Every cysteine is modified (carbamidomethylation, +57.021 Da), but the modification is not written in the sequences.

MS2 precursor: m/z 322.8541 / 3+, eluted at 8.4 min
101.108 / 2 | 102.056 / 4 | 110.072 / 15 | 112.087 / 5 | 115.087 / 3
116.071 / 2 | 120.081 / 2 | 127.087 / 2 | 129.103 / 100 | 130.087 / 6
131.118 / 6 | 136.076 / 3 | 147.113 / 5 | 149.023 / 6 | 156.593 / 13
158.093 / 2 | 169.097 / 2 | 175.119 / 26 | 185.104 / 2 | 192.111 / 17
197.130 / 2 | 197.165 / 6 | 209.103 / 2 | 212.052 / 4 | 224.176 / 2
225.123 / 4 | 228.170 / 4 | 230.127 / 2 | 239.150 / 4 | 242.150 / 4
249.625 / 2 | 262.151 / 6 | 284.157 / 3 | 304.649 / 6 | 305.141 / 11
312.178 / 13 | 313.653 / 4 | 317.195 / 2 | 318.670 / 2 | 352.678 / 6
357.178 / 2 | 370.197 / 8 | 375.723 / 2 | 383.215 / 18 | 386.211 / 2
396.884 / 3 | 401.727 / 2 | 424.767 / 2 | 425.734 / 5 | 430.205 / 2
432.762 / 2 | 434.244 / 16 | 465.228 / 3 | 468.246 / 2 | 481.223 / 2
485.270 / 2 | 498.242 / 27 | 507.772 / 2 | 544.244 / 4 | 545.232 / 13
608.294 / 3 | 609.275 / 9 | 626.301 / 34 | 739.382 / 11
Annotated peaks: y1 = 175.119; y2 = 312.178; y2(2+) = 156.593; y3 = 383.215; y3(2+) = 192.111; y4 = 498.242; y4(2+) = 249.625; y5 = 626.301; y5(2+) = 313.653; y6 = 739.382; y6(2+) = 370.197; y7(2+) = 434.244; b2 = 228.170; y1-NH3 = 158.093; y5-H2O = 608.294; y5-NH3 = 609.275; y5-H2O(2+) = 304.649; y5-NH3(2+) = 305.141; y7-NH3(2+) = 425.734; b5-NH3(2+) = 284.157; internal-AH = 209.103; internal-IQ = 242.150; internal-IQD = 357.178; internal-KIQD = 485.270; imm K = 101.108; imm H = 110.072; imm R-NH3 = 112.087
Possible peptides:
1. VKIQDAHR - almost certain, 99%
Modifications: none
Calculated monoisotopic mass: 965.5407 Da
Error: -0.2 ppm
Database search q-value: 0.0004
Protein: WD repeat-containing protein 1 (WDR1, O75083)
Residues: 568-575
Taxon: Homo sapiens
Order taken from the database: none

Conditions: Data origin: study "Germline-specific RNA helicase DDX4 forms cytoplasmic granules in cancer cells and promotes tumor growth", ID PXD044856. This sample is of Homo sapiens origin. Sample details: treatment: control IgG immunoprecipitation; extract: immunoprecipitate. The enzyme used for digestion was trypsin. The measurements used LTQ Orbitrap Elite as the mass spectrometer and HCD for fragmentation.